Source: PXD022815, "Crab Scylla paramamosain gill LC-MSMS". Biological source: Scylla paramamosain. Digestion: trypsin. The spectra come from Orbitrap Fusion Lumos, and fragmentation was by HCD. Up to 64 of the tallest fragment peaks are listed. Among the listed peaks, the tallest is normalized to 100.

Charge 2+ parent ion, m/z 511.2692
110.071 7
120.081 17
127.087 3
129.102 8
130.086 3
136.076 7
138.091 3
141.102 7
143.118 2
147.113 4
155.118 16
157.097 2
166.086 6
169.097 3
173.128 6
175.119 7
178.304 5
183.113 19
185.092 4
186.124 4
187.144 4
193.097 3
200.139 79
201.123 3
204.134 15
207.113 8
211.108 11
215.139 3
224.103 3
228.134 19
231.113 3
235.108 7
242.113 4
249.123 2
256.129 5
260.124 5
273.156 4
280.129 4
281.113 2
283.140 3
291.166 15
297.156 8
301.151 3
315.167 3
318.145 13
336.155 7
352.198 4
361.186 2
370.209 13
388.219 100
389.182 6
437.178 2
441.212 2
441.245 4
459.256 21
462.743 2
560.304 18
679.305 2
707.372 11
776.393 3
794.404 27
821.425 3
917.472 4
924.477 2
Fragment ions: y1 (147.113), y2 (204.134), y3 (291.166), y4 (388.219), y5 (459.256), y6 (560.304), y7 (707.372), y8 (794.404), b2 (228.134), b3 (315.167), y1-H2O (129.102), y1-NH3 (130.086), y2-H2O (186.124), y3-H2O (273.156), y4-H2O (370.209), y5-H2O (441.245), y8-H2O (776.393), b2-NH3 (211.108), b3-H2O (297.156), a2 (200.139), internal AP-CO (141.102), internal PS-CO (157.097), internal AP (169.097), internal LS-CO (173.128), internal LS-H2O (183.113), internal PS (185.092), internal LS (201.123), internal SF-CO (207.113), internal PSG-H2O (224.103), internal FT-H2O (231.113), internal SF (235.108), internal PSG (242.113), internal FT (249.123), internal APS (256.129), internal SFT-H2O (318.145), internal SFT (336.155), immonium F (120.081)
Sequences that fit:
1) NLSFTAPSGK (confidence 0.99)
Elemental formula: C45H72N12O15; Calculated monoisotopic mass: 1020.5240 Da; Bonds covered: 8 of 9; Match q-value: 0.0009; Specificity: one end was not made by the enzyme; Order taken from the database: N1-L2